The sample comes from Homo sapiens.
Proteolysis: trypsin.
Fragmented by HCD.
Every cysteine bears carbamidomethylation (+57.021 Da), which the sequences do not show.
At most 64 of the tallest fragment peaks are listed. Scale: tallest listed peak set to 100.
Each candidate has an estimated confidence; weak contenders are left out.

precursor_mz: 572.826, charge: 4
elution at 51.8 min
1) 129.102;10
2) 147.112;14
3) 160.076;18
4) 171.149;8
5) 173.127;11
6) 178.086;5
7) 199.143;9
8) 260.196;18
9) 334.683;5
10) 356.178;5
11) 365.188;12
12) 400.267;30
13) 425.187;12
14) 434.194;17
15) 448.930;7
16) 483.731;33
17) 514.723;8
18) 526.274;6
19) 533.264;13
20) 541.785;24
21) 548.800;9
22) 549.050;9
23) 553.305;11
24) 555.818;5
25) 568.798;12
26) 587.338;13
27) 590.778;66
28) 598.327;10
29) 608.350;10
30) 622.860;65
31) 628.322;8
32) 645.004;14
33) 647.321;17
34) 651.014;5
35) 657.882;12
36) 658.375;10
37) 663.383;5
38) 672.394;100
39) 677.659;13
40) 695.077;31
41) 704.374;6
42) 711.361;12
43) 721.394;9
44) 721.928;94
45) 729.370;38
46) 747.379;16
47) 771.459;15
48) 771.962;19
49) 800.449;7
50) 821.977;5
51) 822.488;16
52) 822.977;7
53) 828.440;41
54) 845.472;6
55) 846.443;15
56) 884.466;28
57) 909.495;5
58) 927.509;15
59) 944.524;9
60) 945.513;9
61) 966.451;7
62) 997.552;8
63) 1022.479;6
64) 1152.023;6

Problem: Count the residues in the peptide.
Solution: 19 amino acid residues.

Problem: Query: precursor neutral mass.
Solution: 2287.275 Da, i.e. (m/z − 1.00728) × 4.

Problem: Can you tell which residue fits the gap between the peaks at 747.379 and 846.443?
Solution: The spacing of 99.064 matches valine (V), whose residue mass is 99.068.

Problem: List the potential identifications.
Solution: (ac)-YNRGLTVVVAFRELVEPRK [near certain, 99%]

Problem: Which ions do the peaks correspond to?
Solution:
- 129.10: y1-H2O
- 147.11: y1
- 171.15: internal-VV-CO
- 178.09: a1
- 199.14: internal-VV
- 365.19: b6-H2O++
- 400.27: y3
- 587.34: y9++
- 622.86: y10++
- 628.32: b5-H2O
- 663.38: y11-H2O++
- 672.39: y11++
- 695.08: y18+++
- 721.93: y12++
- 729.37: b6-H2O
- 747.38: b6
- 771.46: y13++
- 771.96: y13++ isotope
- 821.98: y14++
- 828.44: b7-H2O
- 846.44: b7
- 927.51: b8-H2O
- 945.51: b8